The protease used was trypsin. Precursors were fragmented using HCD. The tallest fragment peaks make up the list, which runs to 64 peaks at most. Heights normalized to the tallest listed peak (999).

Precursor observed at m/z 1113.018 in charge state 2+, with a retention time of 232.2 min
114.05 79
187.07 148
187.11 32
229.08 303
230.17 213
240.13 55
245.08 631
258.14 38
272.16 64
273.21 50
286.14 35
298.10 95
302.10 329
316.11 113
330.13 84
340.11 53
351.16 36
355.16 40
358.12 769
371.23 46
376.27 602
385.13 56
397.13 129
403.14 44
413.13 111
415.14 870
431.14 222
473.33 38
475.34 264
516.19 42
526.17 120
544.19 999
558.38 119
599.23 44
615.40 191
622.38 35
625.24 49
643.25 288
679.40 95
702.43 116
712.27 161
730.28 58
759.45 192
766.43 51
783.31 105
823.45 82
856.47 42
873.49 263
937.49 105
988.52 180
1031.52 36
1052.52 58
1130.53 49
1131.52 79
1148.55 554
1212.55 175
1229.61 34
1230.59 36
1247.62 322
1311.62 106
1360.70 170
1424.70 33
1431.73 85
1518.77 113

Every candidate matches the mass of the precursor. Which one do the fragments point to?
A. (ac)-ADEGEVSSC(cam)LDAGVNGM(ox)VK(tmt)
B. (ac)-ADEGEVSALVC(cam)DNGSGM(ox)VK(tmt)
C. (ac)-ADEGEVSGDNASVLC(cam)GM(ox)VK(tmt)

Answer: B
In terms of matched b and y ions, the counts are 11 for A, 18 for B and 11 for C.

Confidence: secure, 99%
Peaks accounted for: 376.27 [y1], 475.34 [y2], 622.38 [y3], 679.40 [y4], 766.43 [y5], 823.45 [y6], 937.49 [y7], 1052.52 [y8], 1212.55 [y9], 1311.62 [y10], 1424.70 [y11], 114.05 [b1], 229.08 [b2], 358.12 [b3], 415.14 [b4], 544.19 [b5], 643.25 [b6], 730.28 [b7], 558.38 [y3-CH4SO], 615.40 [y4-CH4SO], 702.43 [y5-CH4SO], 759.45 [y6-CH4SO], 873.49 [y7-CH4SO], 988.52 [y8-CH4SO], 1148.55 [y9-CH4SO], 1247.62 [y10-CH4SO], 1360.70 [y11-CH4SO], 1431.73 [y12-CH4SO], 1518.77 [y13-CH4SO], 340.11 [b3-H2O], 397.13 [b4-H2O], 526.17 [b5-H2O], 625.24 [b6-H2O], 712.27 [b7-H2O], 783.31 [b8-H2O], 330.13 [a3], 516.19 [a5], 187.07 [int(EG)], 187.11 [int(VS)], 240.13 [int(VSA-H2O)], 245.08 [int(DE)], 258.14 [int(VSA)], 272.16 [int(SAL)], 286.14 [int(GEV)], 298.10 [int(EGE-H2O)], 302.10 [int(DEG)], 316.11 [int(EGE)], 371.23 [int(VSAL)], 431.14 [int(DEGE)], 230.17 [whole tag]